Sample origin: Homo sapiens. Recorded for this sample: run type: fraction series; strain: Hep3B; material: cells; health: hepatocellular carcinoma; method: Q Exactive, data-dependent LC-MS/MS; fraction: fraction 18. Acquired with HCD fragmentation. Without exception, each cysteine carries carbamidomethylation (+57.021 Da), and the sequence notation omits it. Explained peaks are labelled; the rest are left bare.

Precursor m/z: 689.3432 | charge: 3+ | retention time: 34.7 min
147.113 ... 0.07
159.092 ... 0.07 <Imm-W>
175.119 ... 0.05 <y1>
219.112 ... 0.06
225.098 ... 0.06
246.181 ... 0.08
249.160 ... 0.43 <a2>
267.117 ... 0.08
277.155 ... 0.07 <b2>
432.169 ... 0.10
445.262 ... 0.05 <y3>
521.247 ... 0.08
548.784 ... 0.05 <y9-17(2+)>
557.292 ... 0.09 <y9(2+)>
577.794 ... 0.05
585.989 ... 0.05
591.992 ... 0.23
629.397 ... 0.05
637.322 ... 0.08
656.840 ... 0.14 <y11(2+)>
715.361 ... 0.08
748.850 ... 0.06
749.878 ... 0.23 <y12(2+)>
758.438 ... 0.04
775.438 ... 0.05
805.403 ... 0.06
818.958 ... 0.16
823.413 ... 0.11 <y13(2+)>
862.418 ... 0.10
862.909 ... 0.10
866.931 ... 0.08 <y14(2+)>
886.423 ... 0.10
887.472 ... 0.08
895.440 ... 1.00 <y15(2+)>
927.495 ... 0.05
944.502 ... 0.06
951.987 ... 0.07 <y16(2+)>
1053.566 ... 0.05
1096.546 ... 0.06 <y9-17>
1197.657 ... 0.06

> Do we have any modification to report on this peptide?
No, none.

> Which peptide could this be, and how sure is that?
{"YIGSFWAQPLQNTDNRR": "almost certain"}